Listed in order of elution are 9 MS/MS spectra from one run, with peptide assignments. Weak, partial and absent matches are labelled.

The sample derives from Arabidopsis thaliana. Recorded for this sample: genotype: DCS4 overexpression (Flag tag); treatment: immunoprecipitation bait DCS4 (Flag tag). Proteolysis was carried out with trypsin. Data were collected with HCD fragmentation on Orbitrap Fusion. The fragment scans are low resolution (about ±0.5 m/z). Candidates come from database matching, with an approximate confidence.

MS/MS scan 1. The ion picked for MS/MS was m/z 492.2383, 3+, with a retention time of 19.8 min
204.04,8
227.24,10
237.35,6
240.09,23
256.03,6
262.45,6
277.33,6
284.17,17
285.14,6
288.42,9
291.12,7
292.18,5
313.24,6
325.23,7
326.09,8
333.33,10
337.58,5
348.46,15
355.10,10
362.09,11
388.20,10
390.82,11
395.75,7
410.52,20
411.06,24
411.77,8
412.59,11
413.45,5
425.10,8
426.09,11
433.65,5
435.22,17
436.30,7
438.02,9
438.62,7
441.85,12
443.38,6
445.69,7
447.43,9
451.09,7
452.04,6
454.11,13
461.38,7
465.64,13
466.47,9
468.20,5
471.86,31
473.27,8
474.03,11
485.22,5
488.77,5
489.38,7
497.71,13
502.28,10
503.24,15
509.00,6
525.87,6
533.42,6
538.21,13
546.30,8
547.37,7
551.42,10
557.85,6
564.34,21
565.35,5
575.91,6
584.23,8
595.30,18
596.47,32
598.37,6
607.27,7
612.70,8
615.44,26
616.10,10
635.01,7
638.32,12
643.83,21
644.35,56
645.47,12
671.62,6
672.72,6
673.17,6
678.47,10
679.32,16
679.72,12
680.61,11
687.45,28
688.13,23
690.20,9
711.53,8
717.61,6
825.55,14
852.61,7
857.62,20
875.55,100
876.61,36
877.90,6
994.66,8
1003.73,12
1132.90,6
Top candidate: TSGPEKPVN[Deamidated]ESGSGK
Probability: 0.95
Molecular formula: C60H99N17O26
Theoretical neutral mass: 1473.6947 Da
Interpreted peaks:
204.04,y2 +GK
291.12,y3 +S
435.22,y5 +SG
564.34,y6 +E
679.32,y7 +N[Deamidated]
875.55,y9 +PV
1003.73,y10 +K
502.28,y10^2
615.44,y12^2 +PE
643.83,y13^2 +G
687.45,y14^2 +S
546.30,y6-18
325.23,b4-18
447.43,b9-18^2
436.30,y5 13C
565.35,y6 13C
876.61,y9 13C

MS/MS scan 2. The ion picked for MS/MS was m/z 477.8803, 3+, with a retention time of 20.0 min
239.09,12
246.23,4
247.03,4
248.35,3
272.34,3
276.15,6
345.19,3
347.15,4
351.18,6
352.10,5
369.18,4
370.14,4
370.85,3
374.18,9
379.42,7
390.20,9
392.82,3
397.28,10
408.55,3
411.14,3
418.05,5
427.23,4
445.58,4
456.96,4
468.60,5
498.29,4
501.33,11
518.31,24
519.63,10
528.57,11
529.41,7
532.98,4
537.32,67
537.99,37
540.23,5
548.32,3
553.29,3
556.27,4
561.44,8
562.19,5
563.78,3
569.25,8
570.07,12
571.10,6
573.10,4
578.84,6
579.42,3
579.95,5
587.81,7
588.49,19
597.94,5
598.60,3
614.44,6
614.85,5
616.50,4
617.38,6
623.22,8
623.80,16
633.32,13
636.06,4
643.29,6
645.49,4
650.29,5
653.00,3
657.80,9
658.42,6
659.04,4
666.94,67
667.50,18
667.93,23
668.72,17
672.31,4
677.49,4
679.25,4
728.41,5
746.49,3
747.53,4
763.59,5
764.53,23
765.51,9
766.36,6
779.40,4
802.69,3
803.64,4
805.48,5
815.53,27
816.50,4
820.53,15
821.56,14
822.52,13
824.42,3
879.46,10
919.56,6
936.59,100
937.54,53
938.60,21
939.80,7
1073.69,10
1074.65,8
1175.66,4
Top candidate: VSATHGDMDQNTR
Probability: 0.99
Molecular formula: C55H90N20O23S
Theoretical neutral mass: 1430.6208 Da
Specificity: one end was not made by the enzyme
Interpreted peaks:
390.20,y3 +NTR
518.31,y4 +Q
633.32,y5 +D
764.53,y6 +M
879.46,y7 +D
936.59,y8 +G
1073.69,y9 +H
537.32,y9^2
623.22,y11^2 +AT
666.94,y12^2 +S
553.29,b6
501.33,y4-17
528.57,y9-18^2
570.07,b11-18^2
765.51,y6 13C
937.54,y8 13C
1074.65,y9 13C

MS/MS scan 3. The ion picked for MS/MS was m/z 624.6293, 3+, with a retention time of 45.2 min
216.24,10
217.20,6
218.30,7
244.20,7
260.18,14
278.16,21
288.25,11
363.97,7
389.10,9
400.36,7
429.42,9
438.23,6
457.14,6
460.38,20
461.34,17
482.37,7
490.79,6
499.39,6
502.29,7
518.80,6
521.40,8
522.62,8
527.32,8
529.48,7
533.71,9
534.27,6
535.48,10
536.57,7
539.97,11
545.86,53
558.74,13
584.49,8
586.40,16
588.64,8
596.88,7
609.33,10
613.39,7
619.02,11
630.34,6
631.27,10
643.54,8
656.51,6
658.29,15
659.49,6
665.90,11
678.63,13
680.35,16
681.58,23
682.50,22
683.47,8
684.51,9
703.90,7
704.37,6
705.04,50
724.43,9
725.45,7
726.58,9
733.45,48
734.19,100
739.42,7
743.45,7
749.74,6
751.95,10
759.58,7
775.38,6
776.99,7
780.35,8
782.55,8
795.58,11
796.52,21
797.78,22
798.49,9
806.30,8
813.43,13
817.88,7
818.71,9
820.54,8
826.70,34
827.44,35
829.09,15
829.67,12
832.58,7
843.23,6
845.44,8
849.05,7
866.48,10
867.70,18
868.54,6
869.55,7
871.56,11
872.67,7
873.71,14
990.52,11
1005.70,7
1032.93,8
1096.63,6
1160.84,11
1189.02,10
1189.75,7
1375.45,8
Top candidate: GYWGGVRPGEEYGSVMK
Probability: 0.99
Molecular formula: C84H122N22O25S
Theoretical neutral mass: 1870.8672 Da
Specificity: one end was not made by the enzyme
Interpreted peaks:
278.16,y2 +MK
684.51,y6
813.43,y7 +E
1096.63,y10 +PGE
733.45,y14^2
826.70,y15^2 +W
797.78,b15^2
260.18,y2-18
539.97,y10-18^2
389.10,b3-18 or b7^2
521.40,y5 or b5
705.04,y13^2 or b13^2
619.02,precursor-18^3

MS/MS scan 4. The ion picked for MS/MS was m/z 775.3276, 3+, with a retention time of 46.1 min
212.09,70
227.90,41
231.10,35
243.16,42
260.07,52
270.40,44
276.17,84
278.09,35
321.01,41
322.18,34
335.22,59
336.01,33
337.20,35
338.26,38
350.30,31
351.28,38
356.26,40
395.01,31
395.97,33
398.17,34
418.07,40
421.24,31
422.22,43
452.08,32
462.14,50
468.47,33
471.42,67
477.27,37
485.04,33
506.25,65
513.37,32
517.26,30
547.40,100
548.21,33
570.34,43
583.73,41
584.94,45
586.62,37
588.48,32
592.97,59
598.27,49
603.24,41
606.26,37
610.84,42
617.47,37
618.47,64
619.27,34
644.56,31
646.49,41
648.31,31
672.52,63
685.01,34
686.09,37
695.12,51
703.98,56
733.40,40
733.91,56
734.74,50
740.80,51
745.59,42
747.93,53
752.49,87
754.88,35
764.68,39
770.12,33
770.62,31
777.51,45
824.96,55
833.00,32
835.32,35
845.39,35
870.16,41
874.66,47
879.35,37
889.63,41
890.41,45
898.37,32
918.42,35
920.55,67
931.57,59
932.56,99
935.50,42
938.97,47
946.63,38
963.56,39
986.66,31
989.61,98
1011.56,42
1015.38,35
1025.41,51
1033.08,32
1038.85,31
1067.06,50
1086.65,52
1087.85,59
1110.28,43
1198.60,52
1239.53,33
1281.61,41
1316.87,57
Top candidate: M[Oxidation]QWYAFHEEPAGGADAPN[Deamidated]GMK
Probability: 0.85
Molecular formula: C102H142N26O33S2
Theoretical neutral mass: 2322.9674 Da
Interpreted peaks:
335.22,y3 +GMK
547.40,y5 +PN[Deamidated]
618.47,y6 +A
733.40,y7 +D
989.61,y11
1086.65,y12 +P
276.17,b2 +M[Oxidation]Q
703.98,b11^2
889.63,b16^2
548.21,y5 13C
619.27,y6 13C

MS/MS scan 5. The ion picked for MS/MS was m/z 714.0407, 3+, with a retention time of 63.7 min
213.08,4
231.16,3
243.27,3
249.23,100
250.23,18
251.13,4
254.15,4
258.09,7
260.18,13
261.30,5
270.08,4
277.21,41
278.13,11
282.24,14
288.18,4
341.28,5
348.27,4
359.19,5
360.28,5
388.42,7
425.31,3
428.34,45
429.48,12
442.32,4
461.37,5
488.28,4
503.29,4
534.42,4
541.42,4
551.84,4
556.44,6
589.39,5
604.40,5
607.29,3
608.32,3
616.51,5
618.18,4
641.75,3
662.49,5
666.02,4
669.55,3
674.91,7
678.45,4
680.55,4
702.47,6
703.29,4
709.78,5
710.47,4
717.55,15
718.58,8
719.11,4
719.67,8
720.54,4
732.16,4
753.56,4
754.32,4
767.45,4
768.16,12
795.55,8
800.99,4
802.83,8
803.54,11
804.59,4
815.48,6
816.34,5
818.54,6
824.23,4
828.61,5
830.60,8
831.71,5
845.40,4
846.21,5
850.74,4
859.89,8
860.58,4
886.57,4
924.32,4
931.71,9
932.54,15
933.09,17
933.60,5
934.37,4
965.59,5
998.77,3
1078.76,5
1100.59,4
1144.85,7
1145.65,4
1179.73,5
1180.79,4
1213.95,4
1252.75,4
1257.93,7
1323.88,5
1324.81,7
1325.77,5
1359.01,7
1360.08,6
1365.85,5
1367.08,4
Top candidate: YLAGETFTLTDLHHIPAIQ
Probability: 0.99
Molecular formula: C99H150N24O29
Theoretical neutral mass: 2139.1001 Da
Specificity: one end was not made by the enzyme
Interpreted peaks:
260.18,y2 +IQ
428.34,y4 +PA
541.42,y5 +I
678.45,y6 +H
815.48,y7 +H
753.56,y13^2
932.54,y17^2
277.21,b2 +YL
348.27,b3 +A
534.42,b5 +GE
249.23,a2
429.48,y4 13C

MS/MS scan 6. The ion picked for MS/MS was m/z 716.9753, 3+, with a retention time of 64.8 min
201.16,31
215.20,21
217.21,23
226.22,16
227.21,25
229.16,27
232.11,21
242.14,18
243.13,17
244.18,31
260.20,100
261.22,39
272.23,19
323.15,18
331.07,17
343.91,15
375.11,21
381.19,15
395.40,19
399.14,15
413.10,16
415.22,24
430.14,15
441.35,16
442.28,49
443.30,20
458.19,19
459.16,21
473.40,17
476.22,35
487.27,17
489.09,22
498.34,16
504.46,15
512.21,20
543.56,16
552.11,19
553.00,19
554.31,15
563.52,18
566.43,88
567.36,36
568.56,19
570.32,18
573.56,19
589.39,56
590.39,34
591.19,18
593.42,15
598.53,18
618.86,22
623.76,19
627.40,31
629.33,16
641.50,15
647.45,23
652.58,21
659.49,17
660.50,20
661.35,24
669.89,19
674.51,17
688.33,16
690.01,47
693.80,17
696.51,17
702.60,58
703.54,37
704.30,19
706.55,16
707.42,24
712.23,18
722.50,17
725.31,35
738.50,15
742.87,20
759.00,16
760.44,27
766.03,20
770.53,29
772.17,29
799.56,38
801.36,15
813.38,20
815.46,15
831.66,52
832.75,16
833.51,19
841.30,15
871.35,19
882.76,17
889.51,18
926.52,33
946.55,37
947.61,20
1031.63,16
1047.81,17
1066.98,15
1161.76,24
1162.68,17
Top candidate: unknown

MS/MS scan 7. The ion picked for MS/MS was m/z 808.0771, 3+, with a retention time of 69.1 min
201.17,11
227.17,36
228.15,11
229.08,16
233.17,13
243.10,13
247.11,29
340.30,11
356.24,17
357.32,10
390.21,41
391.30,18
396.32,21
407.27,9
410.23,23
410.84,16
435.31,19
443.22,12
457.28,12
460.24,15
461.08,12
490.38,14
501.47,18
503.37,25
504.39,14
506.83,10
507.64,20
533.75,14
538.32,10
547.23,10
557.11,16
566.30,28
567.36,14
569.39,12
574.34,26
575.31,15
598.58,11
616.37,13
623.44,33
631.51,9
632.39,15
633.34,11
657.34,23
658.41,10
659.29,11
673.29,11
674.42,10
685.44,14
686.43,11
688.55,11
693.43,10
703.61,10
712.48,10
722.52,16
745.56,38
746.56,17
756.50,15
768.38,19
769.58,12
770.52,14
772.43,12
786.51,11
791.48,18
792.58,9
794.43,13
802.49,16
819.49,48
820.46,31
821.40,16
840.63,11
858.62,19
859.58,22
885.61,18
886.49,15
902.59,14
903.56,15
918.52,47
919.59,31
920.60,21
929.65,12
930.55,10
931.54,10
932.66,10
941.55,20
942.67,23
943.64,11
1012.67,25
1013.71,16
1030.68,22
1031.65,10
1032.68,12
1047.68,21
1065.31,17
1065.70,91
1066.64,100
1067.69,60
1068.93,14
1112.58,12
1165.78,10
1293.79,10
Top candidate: LLEPYEIATVEVPEAHMGPVVE
Probability: 0.99
Molecular formula: C110H172N24O35S
Theoretical neutral mass: 2421.2138 Da
Specificity: one end was not made by the enzyme
Interpreted peaks:
247.11,y2 +VE
443.22,y4 +PV
631.51,y6 +MG
768.38,y7 +H
1065.70,y10 +PEA
1293.79,y12 +EV
227.17,b2 +LL
356.24,b3 +E
616.37,b5 +PY
745.56,b6 +E
858.62,b7 +I
929.65,b8 +A
1030.68,b9 +T
1012.67,b9-18
802.49,precursor-18^3
746.56,b6 13C
1013.71,b9-18 13C
1031.65,b9 13C

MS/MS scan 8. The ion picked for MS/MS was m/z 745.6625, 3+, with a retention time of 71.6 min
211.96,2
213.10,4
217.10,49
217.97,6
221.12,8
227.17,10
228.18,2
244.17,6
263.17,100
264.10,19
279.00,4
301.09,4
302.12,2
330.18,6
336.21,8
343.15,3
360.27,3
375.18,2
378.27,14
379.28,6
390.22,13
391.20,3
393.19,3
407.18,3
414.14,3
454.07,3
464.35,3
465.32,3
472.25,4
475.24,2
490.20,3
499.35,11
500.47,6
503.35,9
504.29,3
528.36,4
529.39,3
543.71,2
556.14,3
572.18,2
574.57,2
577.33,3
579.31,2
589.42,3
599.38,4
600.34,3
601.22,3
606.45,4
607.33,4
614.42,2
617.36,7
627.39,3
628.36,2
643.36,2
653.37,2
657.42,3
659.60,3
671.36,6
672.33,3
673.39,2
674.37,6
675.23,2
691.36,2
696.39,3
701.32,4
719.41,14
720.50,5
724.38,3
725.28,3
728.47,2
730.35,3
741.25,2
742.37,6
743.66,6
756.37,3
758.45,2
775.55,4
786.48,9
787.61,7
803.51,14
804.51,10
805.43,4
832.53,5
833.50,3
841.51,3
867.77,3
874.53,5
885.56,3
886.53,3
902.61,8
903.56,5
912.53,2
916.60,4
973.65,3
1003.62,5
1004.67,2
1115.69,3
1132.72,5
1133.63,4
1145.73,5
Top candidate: SEIPEYLNGEVAGDYGYDPF
Probability: 0.99
Molecular formula: C102H139N21O36
Theoretical neutral mass: 2233.9692 Da
Specificity: one end was not made by the enzyme
Interpreted peaks:
263.17,y2 +PF
378.27,y3 +D
217.10,b2 +SE
330.18,b3 +I
719.41,b6 +PEY
832.53,b7 +L
701.32,b6-18
720.50,b6 13C
833.50,b7 13C

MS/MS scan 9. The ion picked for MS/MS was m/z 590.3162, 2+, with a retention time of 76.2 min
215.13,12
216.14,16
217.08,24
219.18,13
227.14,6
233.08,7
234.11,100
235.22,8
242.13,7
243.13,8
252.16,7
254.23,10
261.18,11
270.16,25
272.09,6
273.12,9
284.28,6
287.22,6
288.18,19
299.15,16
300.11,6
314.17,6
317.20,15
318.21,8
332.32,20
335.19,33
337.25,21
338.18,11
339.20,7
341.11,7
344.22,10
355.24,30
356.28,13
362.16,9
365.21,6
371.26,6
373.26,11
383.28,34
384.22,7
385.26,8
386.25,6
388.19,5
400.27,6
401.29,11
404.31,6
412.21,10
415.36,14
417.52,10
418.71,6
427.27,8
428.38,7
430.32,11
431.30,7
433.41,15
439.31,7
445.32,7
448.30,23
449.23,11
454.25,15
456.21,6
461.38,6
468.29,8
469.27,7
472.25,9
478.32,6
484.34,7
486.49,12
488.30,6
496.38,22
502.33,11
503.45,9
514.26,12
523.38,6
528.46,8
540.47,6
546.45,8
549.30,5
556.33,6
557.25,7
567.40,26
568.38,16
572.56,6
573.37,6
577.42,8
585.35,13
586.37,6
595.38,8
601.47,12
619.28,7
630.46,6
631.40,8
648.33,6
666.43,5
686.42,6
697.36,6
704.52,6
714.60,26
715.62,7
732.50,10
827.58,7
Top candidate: EGTILAFLTSQ
Probability: 0.99
Molecular formula: C53H86N12O18
Theoretical neutral mass: 1178.6183 Da
Specificity: one end was not made by the enzyme
Interpreted peaks:
234.11,y2 +SQ
335.19,y3 +T
448.30,y4 +L
595.38,y5 +F
666.43,y6 +A
288.18,b3 +EGT
401.29,b4 +I
514.26,b5 +L
585.35,b6 +A
732.50,b7 +F
216.14,y2-18
217.08,y2-17
317.20,y3-18
577.42,y5-18
648.33,y6-18
270.16,b3-18
383.28,b4-18
496.38,b5-18
567.40,b6-18
827.58,b8-18
373.26,a4
384.22,b4-18 13C
586.37,b6 13C